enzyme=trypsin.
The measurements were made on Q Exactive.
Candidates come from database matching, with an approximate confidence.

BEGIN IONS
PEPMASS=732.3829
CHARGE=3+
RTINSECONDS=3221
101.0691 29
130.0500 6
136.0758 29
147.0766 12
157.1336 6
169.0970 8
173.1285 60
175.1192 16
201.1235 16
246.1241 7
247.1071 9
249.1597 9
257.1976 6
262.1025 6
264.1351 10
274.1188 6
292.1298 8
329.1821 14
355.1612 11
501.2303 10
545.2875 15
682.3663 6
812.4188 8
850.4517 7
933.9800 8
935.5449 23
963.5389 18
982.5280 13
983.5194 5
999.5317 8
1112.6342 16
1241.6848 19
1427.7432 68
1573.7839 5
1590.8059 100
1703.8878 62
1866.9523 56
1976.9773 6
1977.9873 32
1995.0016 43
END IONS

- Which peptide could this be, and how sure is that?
  TVQYLYGEELGIQRPC[Carbamidomethyl]IR (99%)

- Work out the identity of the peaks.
  175.1192 = y1, 545.2875 = y4, 1112.6342 = y9, 1241.6848 = y10, 1427.7432 = y12, 1590.8059 = y13, 1703.8878 = y14, 1866.9523 = y15, 933.9800 = y15(2+), 1995.0016 = y16, 201.1235 = b2, 329.1821 = b3, 812.4188 = y6-NH3, 982.5280 = y8-NH3, 1573.7839 = y13-NH3, 1977.9873 = y16-NH3, 173.1285 = a2, 264.1351 = internal QY-CO, 292.1298 = internal QY, 136.0758 = Y immonium

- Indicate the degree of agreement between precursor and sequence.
  Against the calculated m/z of 732.3808, the error is +2.9 ppm.

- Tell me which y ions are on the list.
  y1, y4, y9, y10, y12, y13, y14, y15 and y16.